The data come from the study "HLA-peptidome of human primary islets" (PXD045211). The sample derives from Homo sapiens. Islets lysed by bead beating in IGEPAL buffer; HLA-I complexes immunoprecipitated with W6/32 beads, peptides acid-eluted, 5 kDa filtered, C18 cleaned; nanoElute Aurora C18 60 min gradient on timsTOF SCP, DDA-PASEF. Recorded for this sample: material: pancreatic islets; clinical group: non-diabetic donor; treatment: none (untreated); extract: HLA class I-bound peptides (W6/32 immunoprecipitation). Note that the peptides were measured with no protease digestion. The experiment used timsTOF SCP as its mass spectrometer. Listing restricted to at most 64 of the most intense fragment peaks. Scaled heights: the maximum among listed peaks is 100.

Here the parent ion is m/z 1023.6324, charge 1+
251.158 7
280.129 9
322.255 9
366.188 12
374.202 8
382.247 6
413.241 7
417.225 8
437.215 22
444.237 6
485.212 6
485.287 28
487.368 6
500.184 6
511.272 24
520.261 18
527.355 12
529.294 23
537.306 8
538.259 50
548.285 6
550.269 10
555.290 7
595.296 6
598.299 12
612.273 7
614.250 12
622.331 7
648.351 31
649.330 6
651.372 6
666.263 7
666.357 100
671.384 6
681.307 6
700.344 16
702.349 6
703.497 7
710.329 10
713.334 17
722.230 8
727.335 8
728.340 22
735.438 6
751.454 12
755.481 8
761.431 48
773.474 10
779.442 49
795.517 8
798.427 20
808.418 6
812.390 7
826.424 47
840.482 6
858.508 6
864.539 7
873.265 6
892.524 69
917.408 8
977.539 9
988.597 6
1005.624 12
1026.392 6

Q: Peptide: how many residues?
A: It has 9 residues.

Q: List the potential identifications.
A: HLDATKLLL (0.99)

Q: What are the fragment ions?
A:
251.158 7 ?
280.129 9 ?
322.255 9 ?
366.188 12 ?
374.202 8 ?
382.247 6 ?
413.241 7 ?
417.225 8 ?
437.215 22 b4
444.237 6 ?
485.212 6 ?
485.287 28 ?
487.368 6 ?
500.184 6 ?
511.272 24 ?
520.261 18 b5-H2O
527.355 12 ?
529.294 23 ?
537.306 8 ?
538.259 50 b5
548.285 6 ?
550.269 10 ?
555.290 7 ?
595.296 6 ?
598.299 12 ?
612.273 7 ?
614.250 12 ?
622.331 7 ?
648.351 31 b6-H2O
649.330 6 b6-NH3
651.372 6 ?
666.263 7 ?
666.357 100 b6
671.384 6 ?
681.307 6 ?
700.344 16 ?
702.349 6 ?
703.497 7 ?
710.329 10 ?
713.334 17 ?
722.230 8 ?
727.335 8 ?
728.340 22 ?
735.438 6 ?
751.454 12 a7
755.481 8 y7-H2O
761.431 48 b7-H2O
773.474 10 y7
779.442 49 b7
795.517 8 ?
798.427 20 ?
808.418 6 ?
812.390 7 ?
826.424 47 ?
840.482 6 ?
858.508 6 ?
864.539 7 a8
873.265 6 ?
892.524 69 b8
917.408 8 ?
977.539 9 ?
988.597 6 ?
1005.624 12 precursor-H2O
1026.392 6 ?